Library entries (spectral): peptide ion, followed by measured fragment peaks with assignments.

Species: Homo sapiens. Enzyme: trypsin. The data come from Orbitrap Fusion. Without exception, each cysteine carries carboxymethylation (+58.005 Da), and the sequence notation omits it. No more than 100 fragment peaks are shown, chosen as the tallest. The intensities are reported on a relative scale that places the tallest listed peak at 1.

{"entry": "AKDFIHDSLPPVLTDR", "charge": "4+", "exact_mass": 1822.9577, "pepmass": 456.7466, "m_z": [110.072, 119.849, 129.103, 148.999, 164.839, 167.269, 169.135, 173.130, 175.121, 190.737, 198.502, 246.182, 270.055, 273.122, 288.205, 290.149, 294.406, 303.177, 334.349, 346.346, 360.459, 375.086, 375.173, 391.197, 414.210, 429.287, 448.723, 463.234, 487.260, 491.255, 491.763, 497.249, 500.274, 504.283, 505.277, 506.256, 511.333, 514.268, 516.451, 529.814, 603.351, 604.793, 608.314, 700.408, 784.495, 898.472, 914.443, 958.280, 991.282, 991.922, 1003.035, 1010.520, 1015.571, 1073.510, 1123.802, 1167.742, 1199.384, 1342.244, 1479.205, 1512.085, 1595.303, 1648.161, 1766.545, 1817.028], "y": [0.237, 0.072, 0.421, 0.083, 0.135, 0.109, 0.145, 0.168, 0.784, 0.134, 0.091, 0.141, 0.239, 0.148, 0.151, 0.163, 0.143, 0.141, 0.155, 0.156, 0.132, 0.163, 0.138, 0.525, 0.150, 0.142, 0.249, 0.130, 0.136, 0.143, 0.152, 0.240, 0.401, 1.000, 0.301, 0.132, 0.155, 0.319, 0.133, 0.141, 0.272, 0.182, 0.134, 0.211, 0.125, 0.135, 0.161, 0.132, 0.132, 0.139, 0.141, 0.130, 0.136, 0.147, 0.158, 0.129, 0.132, 0.142, 0.130, 0.135, 0.131, 0.154, 0.171, 0.133], "ann": ["H immonium", "", "", "", "", "", "", "", "y1+", "", "", "", "", "y2-NH3+", "", "y2+", "", "", "", "", "", "", "", "y3+", "b7++", "", "b8-H2O++", "", "y4-NH3+", "", "", "", "", "y4+", "", "", "", "b9++", "", "", "y5+", "", "", "y6+", "", "", "b8+", "", "", "", "", "", "", "", "", "", "", "", "", "", "", "", "", ""]}
Probability: 0.98